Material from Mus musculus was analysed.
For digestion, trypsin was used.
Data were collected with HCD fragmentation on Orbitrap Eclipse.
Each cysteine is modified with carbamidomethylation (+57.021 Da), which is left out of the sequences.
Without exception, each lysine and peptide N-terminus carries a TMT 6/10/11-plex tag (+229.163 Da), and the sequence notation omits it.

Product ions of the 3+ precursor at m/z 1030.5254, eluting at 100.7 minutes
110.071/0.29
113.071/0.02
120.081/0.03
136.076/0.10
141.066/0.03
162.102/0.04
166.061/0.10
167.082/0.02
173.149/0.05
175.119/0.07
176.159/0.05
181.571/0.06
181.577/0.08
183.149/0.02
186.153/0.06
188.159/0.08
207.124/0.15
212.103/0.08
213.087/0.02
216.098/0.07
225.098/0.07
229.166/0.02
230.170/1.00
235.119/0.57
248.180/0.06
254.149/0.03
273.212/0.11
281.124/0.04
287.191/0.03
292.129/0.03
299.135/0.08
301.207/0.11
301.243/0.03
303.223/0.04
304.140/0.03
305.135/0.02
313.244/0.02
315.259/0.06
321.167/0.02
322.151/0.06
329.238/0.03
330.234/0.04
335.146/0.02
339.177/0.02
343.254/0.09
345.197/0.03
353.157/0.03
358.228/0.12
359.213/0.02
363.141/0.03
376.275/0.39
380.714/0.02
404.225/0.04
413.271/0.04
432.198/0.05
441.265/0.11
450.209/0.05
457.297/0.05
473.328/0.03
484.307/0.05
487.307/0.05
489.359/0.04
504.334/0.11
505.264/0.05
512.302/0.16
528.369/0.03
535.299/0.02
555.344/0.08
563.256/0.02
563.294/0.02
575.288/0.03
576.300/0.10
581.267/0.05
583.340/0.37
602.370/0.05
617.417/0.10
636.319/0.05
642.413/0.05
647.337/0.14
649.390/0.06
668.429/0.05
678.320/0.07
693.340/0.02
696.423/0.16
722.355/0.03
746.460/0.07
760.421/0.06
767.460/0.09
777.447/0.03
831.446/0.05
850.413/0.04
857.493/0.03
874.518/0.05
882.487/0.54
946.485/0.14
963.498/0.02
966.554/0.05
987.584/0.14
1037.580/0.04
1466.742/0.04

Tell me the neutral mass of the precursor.
Neutral mass: 3088.554 Da; formula: (m/z − 1.00728) × 3.

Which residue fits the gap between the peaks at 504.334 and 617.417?
The residue matching the gap of 113.083 is leucine or isoleucine (L/I), residue mass 113.084.

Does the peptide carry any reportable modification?
Yes: oxidation on M3.

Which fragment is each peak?
376.28 (y1 +K), 504.33 (y2 +Q), 617.42 (y3 +L), 746.46 (y4 +E), 874.52 (y5 +Q), 1037.58 (y6 +Y), 1466.74 (y10), 301.21 (b1 +A), 358.23 (b2 +G), 505.26 (b3 +M(+15.99)), 576.30 (b4 +A), 647.34 (b5 +A), 760.42 (b6 +I), 946.49 (b8 +AD), 487.31 (y2-NH3), 857.49 (y5-NH3), 441.27 (b3-CH4SO), 512.30 (b4-CH4SO), 583.34 (b5-CH4SO), 696.42 (b6-CH4SO), 767.46 (b7-CH4SO), 882.49 (b8-CH4SO), 273.21 (a1), 330.23 (a2), 281.12 (PNS-H2O internal), 299.14 (PNS internal), 304.14 (PHS-H2O internal), 322.15 (PHS internal), 335.15 (HSQ-H2O internal), 353.16 (HSQ internal), 450.21 (PHSQ internal), 563.29 (PHSQL internal), 678.32 (PHSQLD internal), 110.07 (H immonium), 136.08 (Y immonium), 230.17 (whole tag)

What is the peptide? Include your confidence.
1) AGM(+15.99)AAIADPHSQLDPNSMYQELQK (confidence 90%)

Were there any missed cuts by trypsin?
Zero.

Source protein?
Long-chain fatty acid transport protein 1 (Slc27a1, Q60714), residues 551 to 574.

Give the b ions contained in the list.
b1, b2, b3, b4, b5, b6 and b8.

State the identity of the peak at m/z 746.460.
You are looking at y4 at m/z 746.460, which corresponds to the last 4 residues (ELQK), charge 1+.